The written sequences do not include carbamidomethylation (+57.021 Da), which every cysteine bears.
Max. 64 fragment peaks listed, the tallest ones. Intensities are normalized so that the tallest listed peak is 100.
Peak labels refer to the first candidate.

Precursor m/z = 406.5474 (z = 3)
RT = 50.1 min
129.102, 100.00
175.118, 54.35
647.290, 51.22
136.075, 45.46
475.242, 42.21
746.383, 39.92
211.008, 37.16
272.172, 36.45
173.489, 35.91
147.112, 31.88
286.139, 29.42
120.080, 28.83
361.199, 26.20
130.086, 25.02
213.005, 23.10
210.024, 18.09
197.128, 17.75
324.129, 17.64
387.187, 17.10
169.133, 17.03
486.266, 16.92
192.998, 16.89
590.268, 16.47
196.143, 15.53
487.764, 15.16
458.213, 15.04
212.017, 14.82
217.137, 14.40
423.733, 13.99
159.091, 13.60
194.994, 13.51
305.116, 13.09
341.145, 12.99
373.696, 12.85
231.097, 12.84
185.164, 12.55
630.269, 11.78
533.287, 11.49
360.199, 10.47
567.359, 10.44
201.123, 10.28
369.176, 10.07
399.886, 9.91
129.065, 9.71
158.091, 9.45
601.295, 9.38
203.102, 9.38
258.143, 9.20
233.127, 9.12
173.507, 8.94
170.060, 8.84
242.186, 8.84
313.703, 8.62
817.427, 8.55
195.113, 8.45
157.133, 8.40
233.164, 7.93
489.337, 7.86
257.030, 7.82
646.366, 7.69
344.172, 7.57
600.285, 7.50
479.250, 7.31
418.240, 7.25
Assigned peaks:
y1-NH3	158.091
W immonium	159.091
y1	175.118
b2	242.186
int. EVG	286.139
y2-NH3	344.172
y2	361.199
int. TEVG	387.187
y3-NH3	458.213
y3	475.242
y4	590.268
y5-NH3	630.269
y5	647.290
Match: IKTEVGDNWR
Certainty: 99%
Modified residues: none; Chemical formula: C53H84N16O17; Monoisotopic mass: 1216.6200 Da; Precursor mass error: +0.3 ppm; Explained intensity: 26%; Backbone bonds with an ion: 6 of 9; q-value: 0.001; Protein match: Protein Hook homolog 3 (Hook3, Q8BUK6); Residues: 61-70; Precursor neutral mass: 1216.620 Da

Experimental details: Taxon: Mus musculus. The protease here was trypsin. The fragmentation method was HCD, and the measurements were made on Orbitrap Fusion Lumos.